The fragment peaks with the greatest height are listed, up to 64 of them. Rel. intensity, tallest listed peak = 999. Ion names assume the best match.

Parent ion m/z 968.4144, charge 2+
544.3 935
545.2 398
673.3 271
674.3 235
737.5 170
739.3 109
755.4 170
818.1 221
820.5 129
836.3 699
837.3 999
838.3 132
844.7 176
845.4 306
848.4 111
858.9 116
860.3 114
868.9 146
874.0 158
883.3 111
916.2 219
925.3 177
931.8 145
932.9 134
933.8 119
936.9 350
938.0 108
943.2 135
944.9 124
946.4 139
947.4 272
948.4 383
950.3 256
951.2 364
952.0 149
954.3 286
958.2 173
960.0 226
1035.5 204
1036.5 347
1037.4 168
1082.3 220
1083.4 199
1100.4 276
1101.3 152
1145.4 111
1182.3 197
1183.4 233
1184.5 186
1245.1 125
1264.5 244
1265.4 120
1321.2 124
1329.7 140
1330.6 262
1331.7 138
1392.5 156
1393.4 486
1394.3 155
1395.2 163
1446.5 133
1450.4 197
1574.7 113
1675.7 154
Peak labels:
* 544.3 = y5
* 673.3 = y6
* 836.3 = y7
* 1035.5 = y9
* 1182.3 = y10
* 1100.4 = b9
* 1392.5 = b11
* 947.4 = y8-NH3
* 883.3 = b7-H2O
* 954.3 = b8-H2O
* 1082.3 = b9-H2O
* 545.2 = y5 M+1
* 1101.3 = b9 M+1
Ranked matches:
* TFNEDFM[Oxidation]AQYEGPQSR, high
Formula: C83H118N22O30S | Theoretical neutral mass: 1934.8105 Da | Matched intensity: 29% | Bond coverage: 5 of 15 | From protein: Aminotransferase class I/classII large domain-containing protein (KP509_25G051100, A0A8T2RS63) | Residues the ladder does not order: T1-F6, A8-Q9, G12-R16

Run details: Species of origin: Ceratopteris richardii. Recorded for this sample: run type: fraction series; material: frond extract; extract: native extract, size exclusion chromatography. Proteins were digested with trypsin. Analysis was carried out on Orbitrap Fusion. Fragment tolerance: 0.5 m/z.